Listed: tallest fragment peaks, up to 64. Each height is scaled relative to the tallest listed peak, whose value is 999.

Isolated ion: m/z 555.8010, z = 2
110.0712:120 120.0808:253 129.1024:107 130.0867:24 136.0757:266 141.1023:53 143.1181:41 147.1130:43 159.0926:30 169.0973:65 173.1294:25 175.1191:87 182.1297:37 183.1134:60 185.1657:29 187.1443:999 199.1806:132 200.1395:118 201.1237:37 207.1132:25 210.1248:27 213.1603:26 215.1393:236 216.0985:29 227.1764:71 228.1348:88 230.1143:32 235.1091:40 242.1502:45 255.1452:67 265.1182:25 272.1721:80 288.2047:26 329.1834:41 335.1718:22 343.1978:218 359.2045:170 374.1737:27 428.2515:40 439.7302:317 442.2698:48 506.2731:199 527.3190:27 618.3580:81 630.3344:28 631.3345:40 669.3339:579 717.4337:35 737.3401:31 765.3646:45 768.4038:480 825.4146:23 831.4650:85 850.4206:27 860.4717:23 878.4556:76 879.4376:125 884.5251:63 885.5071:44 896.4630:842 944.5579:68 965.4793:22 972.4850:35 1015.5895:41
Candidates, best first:
1) TIQVYFSPR (almost certain)
Modified residues: none
Calculated monoisotopic mass: 1109.5869 Da
Mass error: +0.5 ppm
Bond coverage: 7 of 8
Peptide ends: one end was not made by the enzyme
Residues whose order the peaks leave open: T1-I2
Peaks accounted for: immonium F 120.0808, immonium Y 136.0757, y(1) 175.1191, a(2) 187.1443, internal-QV-CO 200.1395, internal-FS-CO 207.1132, b(2) 215.1393, internal-QV 228.1348, internal-FS 235.1091, internal-IQ 242.1502, y(2)-NH3 255.1452, y(2) 272.1721, y(5)^2+ 335.1718, b(3) 343.1978, y(3) 359.2045, y(7)-H2O^2+ 439.7302, b(4) 442.2698, y(4) 506.2731, y(5) 669.3339, y(6) 768.4038, y(7)-H2O 878.4556, y(7)-NH3 879.4376, y(7) 896.4630

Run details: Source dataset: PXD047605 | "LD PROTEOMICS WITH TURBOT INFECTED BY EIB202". The analysed material came from Scophthalmus maximus. Experimental condition: material: liver lipid droplets; time: 48 hours post-injection; treatment: PBS injection (control). The enzyme used for digestion was trypsin. Peptides were fragmented with HCD and the spectra were recorded on Q Exactive HF.